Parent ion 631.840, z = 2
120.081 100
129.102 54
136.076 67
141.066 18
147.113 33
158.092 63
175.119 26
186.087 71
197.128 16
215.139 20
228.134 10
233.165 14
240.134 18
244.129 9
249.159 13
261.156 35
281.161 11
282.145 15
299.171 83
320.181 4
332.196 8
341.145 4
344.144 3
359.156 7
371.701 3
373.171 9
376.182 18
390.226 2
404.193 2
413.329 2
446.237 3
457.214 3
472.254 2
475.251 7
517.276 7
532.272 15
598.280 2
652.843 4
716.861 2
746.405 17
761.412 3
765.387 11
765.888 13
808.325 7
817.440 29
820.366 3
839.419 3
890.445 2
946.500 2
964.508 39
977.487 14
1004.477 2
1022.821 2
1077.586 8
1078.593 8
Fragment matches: 120.08 is F immonium, 129.10 is y1-H2O, 147.11 is y1, 158.09 is a2, 186.09 is b2, 197.13 is int(IT-H2O), 215.14 is int(IT), 244.13 is y2-NH3, 261.16 is y2, 281.16 is b3-H2O, 282.15 is b3-NH3, 299.17 is b3, 332.20 is int(ALF), 359.16 is y3-NH3, 373.17 is int(TGVD), 376.18 is y3, 446.24 is b4, 475.25 is y4, 517.28 is b5, 532.27 is y5, 746.41 is y7, 817.44 is y8, 946.50 is y9-H2O, 964.51 is y9, 1077.59 is y10, 1078.59 is y10 isotope
ID: NALFAITGVDNK (99%)
PTMs: none
Cleavages seen: 9 of 11
Protein match: Gastric triacylglycerol lipase (LIPF, Q29458)
Taxon: Bos taurus
Neutral mass: 1261.665 Da
Order not fixed by the main ion series: N1-A2, I6-T7

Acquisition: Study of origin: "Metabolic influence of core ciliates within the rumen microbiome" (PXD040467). The biological source of the sample is Bos taurus. Experimental condition: material: rumen fluid; extract: SDS lysate, in-gel tryptic digest. Protein cleavage by trypsin. Mass spectrometer used: Q Exactive HF.